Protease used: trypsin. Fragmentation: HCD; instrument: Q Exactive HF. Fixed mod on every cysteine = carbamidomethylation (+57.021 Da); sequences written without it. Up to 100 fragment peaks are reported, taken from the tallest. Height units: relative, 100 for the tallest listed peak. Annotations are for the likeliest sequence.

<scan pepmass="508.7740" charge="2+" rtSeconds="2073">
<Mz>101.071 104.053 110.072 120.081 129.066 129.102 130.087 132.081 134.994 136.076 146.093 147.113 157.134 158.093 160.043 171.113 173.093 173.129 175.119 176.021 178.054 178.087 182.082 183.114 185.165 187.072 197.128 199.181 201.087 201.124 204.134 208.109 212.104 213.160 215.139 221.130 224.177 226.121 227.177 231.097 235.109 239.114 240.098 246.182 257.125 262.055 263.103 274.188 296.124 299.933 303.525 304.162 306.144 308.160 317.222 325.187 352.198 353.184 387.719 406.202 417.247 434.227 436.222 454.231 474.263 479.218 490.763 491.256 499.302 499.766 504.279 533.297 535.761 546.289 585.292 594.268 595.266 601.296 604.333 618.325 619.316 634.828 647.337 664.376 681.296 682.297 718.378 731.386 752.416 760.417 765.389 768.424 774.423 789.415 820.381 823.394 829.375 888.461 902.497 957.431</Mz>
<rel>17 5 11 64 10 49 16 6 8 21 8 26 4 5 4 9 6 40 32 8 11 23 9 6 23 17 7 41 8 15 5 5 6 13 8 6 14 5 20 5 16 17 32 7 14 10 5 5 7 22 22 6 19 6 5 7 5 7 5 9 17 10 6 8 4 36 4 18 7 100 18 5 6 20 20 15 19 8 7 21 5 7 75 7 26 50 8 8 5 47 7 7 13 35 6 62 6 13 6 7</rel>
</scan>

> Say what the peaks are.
[(175.12, "y1"), (304.16, "y2"), (417.25, "y3"), (546.29, "y4"), (647.34, "y5"), (760.42, "y6"), (257.13, "b2"), (158.09, "y1-NH3"), (239.11, "b2-H2O"), (240.10, "b2-NH3"), (352.20, "b3-H2O"), (353.18, "b3-NH3"), (454.23, "b4-NH3"), (101.07, "a1"), (499.77, "precursor-H2O 2+")]

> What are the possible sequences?
QQITELER (confident)

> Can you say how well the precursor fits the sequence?
With a calculated m/z of 508.7722, the error comes to +3.6 ppm.

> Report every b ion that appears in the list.
b2.